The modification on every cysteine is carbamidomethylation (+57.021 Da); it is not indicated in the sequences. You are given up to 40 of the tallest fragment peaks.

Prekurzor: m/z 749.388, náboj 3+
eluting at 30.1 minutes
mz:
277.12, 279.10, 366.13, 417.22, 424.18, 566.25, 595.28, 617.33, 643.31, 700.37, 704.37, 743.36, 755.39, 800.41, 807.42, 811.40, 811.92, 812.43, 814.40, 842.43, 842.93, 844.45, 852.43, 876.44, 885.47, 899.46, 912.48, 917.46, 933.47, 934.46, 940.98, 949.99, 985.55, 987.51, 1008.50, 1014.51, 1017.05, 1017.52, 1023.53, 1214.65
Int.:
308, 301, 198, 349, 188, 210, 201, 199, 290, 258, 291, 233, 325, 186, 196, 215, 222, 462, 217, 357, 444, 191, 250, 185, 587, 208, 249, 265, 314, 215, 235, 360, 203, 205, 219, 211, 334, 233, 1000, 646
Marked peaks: y5 (417.22), y7 (617.33), y8 (704.37), y10 (876.44), y11 (933.47), y14 (1214.65), y17^2 (755.39), y18^2 (811.92), y19^2 (885.47), y20^2 (949.99), y21^2 (1023.53), y20-18^2 (940.98), b9-18 (1014.51), int FE (277.12), int FEF (424.18)
Match: TVFEFIASHPALGTASTVGAGGR
How sure: firm
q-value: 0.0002 | Protein's organism: Myxococcus xanthus | Measured neutral mass: 2245.142 Da | Residues whose order the peaks leave open: T1-V2, A7-H9, P10-L12, T14-A15, T17-V18, G19-R23

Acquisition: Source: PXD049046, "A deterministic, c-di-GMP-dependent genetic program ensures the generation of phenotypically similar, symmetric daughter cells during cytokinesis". The origin of the sample is Myxococcus xanthus. Sample conditions: material: cells; treatment: biotin 100 µM and cephalexin 35 µg/ml; time: 4 h; medium: 1% CTT liquid medium; extract: streptavidin enrichment of biotinylated proteins, on-bead tryptic digest. Protease used: trypsin. For these measurements the instrument was Orbitrap Exploris 480 and fragmentation was done by HCD.